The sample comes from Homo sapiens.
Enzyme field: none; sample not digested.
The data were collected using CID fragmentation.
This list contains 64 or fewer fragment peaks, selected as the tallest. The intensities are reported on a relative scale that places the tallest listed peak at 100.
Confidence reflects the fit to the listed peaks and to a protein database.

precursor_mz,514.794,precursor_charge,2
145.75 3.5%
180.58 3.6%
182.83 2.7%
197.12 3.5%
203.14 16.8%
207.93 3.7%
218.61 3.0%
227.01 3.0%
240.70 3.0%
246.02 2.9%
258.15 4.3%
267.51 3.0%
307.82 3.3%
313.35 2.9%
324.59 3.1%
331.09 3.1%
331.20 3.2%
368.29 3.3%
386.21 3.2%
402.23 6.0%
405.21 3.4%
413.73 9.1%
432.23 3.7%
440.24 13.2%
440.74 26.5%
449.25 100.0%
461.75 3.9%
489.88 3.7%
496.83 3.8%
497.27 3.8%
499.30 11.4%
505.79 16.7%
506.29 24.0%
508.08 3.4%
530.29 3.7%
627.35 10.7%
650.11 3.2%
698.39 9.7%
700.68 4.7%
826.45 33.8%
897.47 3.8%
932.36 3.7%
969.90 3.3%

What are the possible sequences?
1) TRLQQAQAL (very strong)

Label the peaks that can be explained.
203.14,y2
331.20,y3
402.23,y4
530.29,y5
258.15,b2
499.30,b4
627.35,b5
698.39,b6
826.45,b7
413.73,b7(2+)
449.25,b8(2+)
405.21,b7-17(2+)
440.24,b8-18(2+)
440.74,b8-17(2+)
505.79,precursor-18(2+)
506.29,precursor-17(2+)

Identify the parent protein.
Uroplakin-3b-like protein 1 (UPK3BL1, B0FP48), residues 183 to 191.